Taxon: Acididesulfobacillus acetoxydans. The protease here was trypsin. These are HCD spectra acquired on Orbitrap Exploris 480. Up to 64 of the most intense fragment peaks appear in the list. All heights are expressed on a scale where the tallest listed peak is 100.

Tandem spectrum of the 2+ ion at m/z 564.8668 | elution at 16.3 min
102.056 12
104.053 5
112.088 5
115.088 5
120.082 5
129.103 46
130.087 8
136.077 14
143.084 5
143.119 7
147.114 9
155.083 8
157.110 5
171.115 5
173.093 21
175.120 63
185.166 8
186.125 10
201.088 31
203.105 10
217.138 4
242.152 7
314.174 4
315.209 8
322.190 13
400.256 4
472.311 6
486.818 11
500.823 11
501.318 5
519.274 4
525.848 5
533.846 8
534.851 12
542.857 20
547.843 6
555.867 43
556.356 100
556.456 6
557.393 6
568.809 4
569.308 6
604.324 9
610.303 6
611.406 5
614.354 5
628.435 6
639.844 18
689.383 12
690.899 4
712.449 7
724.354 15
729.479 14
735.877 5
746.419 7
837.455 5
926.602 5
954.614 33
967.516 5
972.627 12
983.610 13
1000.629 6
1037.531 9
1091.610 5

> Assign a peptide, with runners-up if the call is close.
KGTLTALLRR - 99%

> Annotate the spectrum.
556.356: parent-17^2; 175.120: y1; 555.867: parent-18^2; 954.614: b9; 173.093: internal TA; 729.479: y6; 983.610: y9-17; 500.823: y9^2; 186.125: b2; 155.083: internal TA-18; 242.152: b5-18^2; 712.449: y6-17; 1000.629: y9; 557.393: y4; 472.311: y8^2; 628.435: y5; 611.406: y5-17; 926.602: y8-17; 157.110: y1-18; 112.088: R-17 immonium; 400.256: b4